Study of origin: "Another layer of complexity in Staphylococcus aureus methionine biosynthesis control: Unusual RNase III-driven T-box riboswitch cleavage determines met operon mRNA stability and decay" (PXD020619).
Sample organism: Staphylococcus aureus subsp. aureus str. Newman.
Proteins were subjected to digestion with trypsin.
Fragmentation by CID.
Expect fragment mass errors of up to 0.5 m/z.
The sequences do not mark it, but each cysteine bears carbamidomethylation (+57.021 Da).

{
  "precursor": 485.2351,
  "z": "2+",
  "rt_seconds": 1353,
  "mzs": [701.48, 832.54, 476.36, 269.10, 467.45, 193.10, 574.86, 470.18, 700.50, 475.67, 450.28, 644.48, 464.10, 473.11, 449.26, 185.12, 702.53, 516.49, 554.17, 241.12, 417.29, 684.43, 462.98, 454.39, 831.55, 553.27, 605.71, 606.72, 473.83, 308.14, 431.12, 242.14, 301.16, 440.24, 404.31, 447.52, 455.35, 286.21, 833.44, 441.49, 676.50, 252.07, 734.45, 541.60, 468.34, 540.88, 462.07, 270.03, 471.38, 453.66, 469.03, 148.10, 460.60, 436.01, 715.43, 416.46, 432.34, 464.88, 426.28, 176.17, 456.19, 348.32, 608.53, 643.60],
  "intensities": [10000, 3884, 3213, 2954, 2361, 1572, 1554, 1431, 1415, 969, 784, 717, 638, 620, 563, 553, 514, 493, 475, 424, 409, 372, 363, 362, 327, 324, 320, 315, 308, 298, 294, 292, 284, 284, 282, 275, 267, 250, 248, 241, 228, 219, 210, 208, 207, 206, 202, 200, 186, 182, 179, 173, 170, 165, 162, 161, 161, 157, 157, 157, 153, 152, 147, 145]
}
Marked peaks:
| m/z | ion |
|---|---|
| 185.12 | y1 |
| 269.10 | b2 |
| 286.21 | y2 |
| 417.29 | y3 |
| 454.39 | b4 |
| 476.36 | precursor-H2O++ |
| 516.49 | y4 |
| 644.48 | y5 |
| 701.48 | y6 |
| 702.53 | y6 M+1 |
| 832.54 | y7 |
| 833.44 | y7 M+1 |
Proposed sequence: HMGQVMTR(+10.01)
Match confidence: 0.99
Also possible: none found
Modified residues: a heavy SILAC label on R8; Elemental formula: C32[13C]6H66N10[15N]4O11S2; Mass error: -0.3 ppm; Explained intensity: 52%; Bond coverage: 7 of 7; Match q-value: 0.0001; Protein: Transcriptional regulatory protein WalR (walR, A6QD57); Organism: Staphylococcus aureus; Order not shown by the fragments: none